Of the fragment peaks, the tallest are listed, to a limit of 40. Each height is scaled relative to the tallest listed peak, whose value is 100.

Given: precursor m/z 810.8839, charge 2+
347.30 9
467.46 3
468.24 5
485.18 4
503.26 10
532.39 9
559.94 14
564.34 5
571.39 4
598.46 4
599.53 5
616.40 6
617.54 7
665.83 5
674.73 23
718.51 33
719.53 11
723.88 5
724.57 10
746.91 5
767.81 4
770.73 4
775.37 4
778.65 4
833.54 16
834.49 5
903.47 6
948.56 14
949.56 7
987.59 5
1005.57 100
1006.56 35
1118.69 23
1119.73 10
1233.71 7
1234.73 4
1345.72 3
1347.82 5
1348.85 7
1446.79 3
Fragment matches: {"347.30": "y3", "485.18": "b5-H2O", "503.26": "b5", "532.39": "y4", "559.94": "y9²⁺", "598.46": "b6-H2O", "616.40": "b6", "617.54": "y10²⁺", "674.73": "y11²⁺", "718.51": "y5", "719.53": "y5 M+1", "833.54": "y6", "834.49": "y6 M+1", "903.47": "b9", "948.56": "y7", "949.56": "y7 M+1", "987.59": "y8-H2O", "1005.57": "y8", "1006.56": "y8 M+1", "1118.69": "y9", "1119.73": "y9 M+1", "1233.71": "y10", "1234.73": "y10 M+1", "1345.72": "b12", "1347.82": "y11"}
Top candidate: SSVNDIGDDWK[Carbamidomethyl]ATR
Posterior probability: 0.90
PTMs: carbamidomethylation on K11 | Calculated mass: 1619.7540 Da | Precursor error: -0.4 ppm | Share of listed intensity explained: 83% | From protein: Avidin (AVD, P02701) | Position in protein: 125-138 | Species: Gallus gallus

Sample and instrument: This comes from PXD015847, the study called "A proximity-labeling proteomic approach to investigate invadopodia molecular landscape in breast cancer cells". The sample derives from Homo sapiens. BioID proximity biotinylation was used to map the in-cell neighbours of the invadopodia protein Tks5 in MDA-MB-231 breast cancer cells seeded on gelatin. Biotinylated proteins captured from cells expressing full-length Tks5-BirA*, PX-domain-deleted Tks5-BirA* (short form, not localized to invadopodia) or BirA* alone were compared by label-free quantification, with biological duplicates each injected three times. Recorded for this sample: strain: MDA-MB-231; material: cells; extract: avidin pulldown of biotinylated proteins. Proteins were subjected to digestion with trypsin. Instrument = LTQ Orbitrap Velos. Low-resolution MS/MS; allow 0.5 m/z on fragment masses.